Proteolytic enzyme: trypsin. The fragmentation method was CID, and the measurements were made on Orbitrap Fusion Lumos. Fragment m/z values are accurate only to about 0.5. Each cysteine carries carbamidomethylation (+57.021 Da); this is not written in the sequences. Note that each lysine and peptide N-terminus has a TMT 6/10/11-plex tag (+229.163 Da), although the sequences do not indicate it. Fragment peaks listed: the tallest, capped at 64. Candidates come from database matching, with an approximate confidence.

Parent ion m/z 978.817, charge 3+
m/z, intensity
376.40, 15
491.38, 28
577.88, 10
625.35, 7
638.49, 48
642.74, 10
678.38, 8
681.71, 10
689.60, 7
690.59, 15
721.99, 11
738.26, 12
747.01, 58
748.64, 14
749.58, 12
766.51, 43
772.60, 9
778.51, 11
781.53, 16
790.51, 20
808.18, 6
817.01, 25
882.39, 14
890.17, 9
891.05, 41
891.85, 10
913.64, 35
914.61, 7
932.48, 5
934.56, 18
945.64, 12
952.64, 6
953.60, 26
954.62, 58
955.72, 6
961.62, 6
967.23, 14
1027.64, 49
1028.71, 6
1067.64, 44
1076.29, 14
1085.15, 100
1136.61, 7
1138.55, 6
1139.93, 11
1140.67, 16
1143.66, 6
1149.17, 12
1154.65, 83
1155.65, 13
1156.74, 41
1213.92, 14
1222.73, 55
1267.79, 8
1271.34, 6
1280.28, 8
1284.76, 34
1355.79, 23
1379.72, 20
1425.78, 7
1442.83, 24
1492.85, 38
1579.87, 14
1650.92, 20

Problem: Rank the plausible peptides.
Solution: PTCTTYNSPQLSAQENFQFDK
How sure: 98%

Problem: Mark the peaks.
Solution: 1085.15 is b(17)²⁺, 1154.65 is b(8), 747.01 is b(11)²⁺, 954.62 is b(15)²⁺, 1222.73 is b(19)²⁺, 1027.64 is y(6), 638.49 is y(3), 1067.64 is b(7), 766.51 is y(4), 891.05 is y(13)²⁺, 1156.74 is y(7), 1492.85 is b(11), 913.64 is y(5), 1284.76 is y(8), 491.38 is y(2), 953.60 is b(6), 817.01 is b(13)-H2O²⁺, 1442.83 is y(10), 1355.79 is y(9), 790.51 is b(5), 1650.92 is b(13), 1379.72 is b(10), 934.56 is y(14)²⁺, 781.53 is b(12)-H2O²⁺, 376.40 is y(1), 690.59 is b(10)²⁺, 1579.87 is b(12), 1213.92 is b(19)-H2O²⁺, 1076.29 is b(17)-H2O²⁺, 1155.65 is b(8) 13C, 738.26 is b(11)-H2O²⁺, 1149.17 is b(18)²⁺, 945.64 is b(15)-H2O²⁺, 778.51 is y(11)²⁺, 721.99 is y(10)²⁺, 681.71 is b(10)-H2O²⁺, 577.88 is b(8)²⁺, 890.17 is b(14)²⁺, 1280.28 is b(20)²⁺, 1267.79 is y(8)-NH3, 678.38 is y(9)²⁺, 689.60 is b(4), 1136.61 is b(8)-H2O, 914.61 is y(5) 13C, 1425.78 is y(10)-NH3, 1271.34 is b(20)-H2O²⁺, 1138.55 is y(7)-H2O, 1028.71 is y(6) 13C

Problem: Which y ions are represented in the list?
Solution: y1, y2, y3, y4, y5, y6, y7, y8, y9, y10, y11, y13 and y14.

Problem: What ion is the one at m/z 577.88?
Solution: m/z 577.88 is identified as b(8)²⁺, representing the first 8 residues (PTCTTYNS), charge 2+.

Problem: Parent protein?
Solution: MTOR-associated protein MEAK7 (MEAK7, Q6P9B6), residues 385 to 405.